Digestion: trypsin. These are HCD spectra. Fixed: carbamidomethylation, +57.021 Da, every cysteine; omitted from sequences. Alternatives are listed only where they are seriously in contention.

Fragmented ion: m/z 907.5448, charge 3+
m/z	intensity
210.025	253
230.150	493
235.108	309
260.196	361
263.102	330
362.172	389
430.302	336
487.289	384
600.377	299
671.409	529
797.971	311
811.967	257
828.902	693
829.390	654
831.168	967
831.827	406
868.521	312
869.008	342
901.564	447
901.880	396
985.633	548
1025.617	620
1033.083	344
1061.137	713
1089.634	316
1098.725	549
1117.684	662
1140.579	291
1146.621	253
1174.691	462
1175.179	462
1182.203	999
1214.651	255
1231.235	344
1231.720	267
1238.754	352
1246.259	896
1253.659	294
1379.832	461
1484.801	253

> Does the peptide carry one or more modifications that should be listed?
No reportable modification.

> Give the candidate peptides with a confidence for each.
TKKELASALKSALSGHLETVILGLLK
Certainty: 0.99

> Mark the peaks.
ion	m/z
b2+	230.150
y2+	260.196
y4+	430.302
b4+	487.289
b5+	600.377
b6+	671.409
b16++	811.967
y24+++	831.168
b17++	868.521
precursor-NH3+++	901.880
y9+	985.633
y20++	1025.617
b20++	1033.083
y21++	1061.137
b21++	1089.634
y10+	1098.725
y22++	1117.684
b23++	1174.691
y23++	1182.203
b24++	1231.235
y24++	1246.259
y13+	1379.832